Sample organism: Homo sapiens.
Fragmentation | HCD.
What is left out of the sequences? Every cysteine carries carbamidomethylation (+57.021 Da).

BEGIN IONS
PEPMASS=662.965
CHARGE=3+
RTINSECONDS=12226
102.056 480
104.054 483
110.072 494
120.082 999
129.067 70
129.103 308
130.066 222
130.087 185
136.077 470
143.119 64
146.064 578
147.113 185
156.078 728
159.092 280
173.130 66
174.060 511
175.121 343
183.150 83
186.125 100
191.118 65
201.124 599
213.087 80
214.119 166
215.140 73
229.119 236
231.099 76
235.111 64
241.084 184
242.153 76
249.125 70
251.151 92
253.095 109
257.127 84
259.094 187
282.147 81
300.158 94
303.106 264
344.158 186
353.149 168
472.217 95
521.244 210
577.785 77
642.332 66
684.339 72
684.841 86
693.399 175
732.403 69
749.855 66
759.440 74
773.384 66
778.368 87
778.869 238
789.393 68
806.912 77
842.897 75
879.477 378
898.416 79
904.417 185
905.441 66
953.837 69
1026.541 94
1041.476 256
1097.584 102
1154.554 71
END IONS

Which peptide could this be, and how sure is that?
(+42.01)-MEEGMNVLHDFGIQSTH (confidence 0.99)

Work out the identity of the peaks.
imm E = 102.056 | imm M = 104.054 | imm H = 110.072 | imm F = 120.082 | y2++ = 129.067 | a1 = 146.064 | y1 = 156.078 | b1 = 174.060 | int NV-CO = 186.125 | int NV = 214.119 | int EE-CO = 231.099 | int EE-H2O = 241.084 | int IQ = 242.153 | int LH = 251.151 | int HD = 253.095 | y2 = 257.127 | int EE = 259.094 | b2 = 303.106 | y3 = 344.158 | y4 = 472.217 | y9++ = 521.244 | y10++ = 577.785 | y6 = 642.332 | y12++ = 684.339 | y12++ 13C = 684.841 | y13++ = 749.855 | y14++ = 778.368 | y7 = 789.393 | y15++ = 842.897 | y16-H2O++ = 898.416 | y8 = 904.417 | y9 = 1041.476 | y10 = 1154.554